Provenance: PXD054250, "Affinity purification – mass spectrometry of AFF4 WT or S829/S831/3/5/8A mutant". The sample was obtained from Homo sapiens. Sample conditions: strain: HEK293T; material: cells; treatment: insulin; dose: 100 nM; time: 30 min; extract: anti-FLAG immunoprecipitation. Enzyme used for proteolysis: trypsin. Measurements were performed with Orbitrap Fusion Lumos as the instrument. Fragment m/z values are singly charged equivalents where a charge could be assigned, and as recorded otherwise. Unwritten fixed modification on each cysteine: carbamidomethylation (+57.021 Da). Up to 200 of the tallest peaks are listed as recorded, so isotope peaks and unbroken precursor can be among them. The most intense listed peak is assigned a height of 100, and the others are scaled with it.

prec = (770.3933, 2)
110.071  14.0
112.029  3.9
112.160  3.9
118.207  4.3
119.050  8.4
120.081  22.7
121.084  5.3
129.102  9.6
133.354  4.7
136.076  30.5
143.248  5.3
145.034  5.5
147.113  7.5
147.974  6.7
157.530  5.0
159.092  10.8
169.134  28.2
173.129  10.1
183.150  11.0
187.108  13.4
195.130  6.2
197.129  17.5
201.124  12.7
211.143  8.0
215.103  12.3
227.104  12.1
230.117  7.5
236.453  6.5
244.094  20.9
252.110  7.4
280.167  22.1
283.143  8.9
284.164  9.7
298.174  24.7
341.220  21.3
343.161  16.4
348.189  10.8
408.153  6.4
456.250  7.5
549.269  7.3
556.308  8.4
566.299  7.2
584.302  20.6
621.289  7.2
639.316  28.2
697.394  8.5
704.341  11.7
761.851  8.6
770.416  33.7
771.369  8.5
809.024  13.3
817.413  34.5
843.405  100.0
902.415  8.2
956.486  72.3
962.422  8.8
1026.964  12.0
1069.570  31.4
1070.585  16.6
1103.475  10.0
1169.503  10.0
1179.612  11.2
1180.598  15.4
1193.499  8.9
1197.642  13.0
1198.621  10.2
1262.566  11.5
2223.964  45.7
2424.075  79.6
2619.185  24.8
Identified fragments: Imm-H at 110.071, a2+ at 201.124, b3+ at 343.161, b4+ at 456.250, a5+ at 556.308, b5-H2O+ at 566.299, b5+ at 584.302, y7+ at 956.486, y9-H2O+ at 1179.612, y9-NH3+ at 1180.598, y9+ at 1197.642
Potential peptides: {"VENLQAECRKHR": "90%"}
Molecular formula: C62H106N24O20S; Precursor error: -1.0 ppm; Cleavages seen: 3 of 11; From protein: Ankyrin repeat domain-containing protein 36C (ANKRD36C, Q5JPF3); Protein's organism: Homo sapiens; Observed mass: 1538.772 Da